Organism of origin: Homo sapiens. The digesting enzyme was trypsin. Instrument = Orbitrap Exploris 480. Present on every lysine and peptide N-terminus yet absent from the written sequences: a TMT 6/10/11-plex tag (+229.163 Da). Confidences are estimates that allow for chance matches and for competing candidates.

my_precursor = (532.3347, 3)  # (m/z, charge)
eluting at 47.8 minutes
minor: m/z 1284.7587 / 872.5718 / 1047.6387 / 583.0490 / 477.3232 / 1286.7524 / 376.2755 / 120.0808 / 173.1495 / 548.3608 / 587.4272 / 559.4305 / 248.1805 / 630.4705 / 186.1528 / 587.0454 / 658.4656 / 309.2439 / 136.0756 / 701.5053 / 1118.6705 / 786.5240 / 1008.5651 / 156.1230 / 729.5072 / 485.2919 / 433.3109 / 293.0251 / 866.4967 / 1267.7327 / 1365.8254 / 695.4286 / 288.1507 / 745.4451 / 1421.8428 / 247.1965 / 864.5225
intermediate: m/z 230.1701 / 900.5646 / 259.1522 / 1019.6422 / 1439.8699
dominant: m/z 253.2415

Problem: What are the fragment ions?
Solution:
mz,ion
120.08,Imm-F
230.17,whole tag
376.28,y1
477.32,y2
548.36,y3
559.43,a1
587.43,b1
630.47,a2
658.47,b2
695.43,y4
701.51,a3
729.51,b3
786.52,b4
866.50,y6
872.57,a5
900.56,b5
1008.57,y8
1019.64,a6
1047.64,b6
1118.67,b7

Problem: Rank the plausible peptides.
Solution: KAAGNFATK [near certain]

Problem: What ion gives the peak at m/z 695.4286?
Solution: m/z 695.4286 is identified as y4, representing the last 4 residues (FATK), charge 1+.

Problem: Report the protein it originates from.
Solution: Afadin (AFDN, P55196), residues 50 to 58.

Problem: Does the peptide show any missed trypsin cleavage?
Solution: 1 missed: after K1.

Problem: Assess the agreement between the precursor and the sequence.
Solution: The mass error is +0.7 ppm, as the calculated m/z is 532.3343.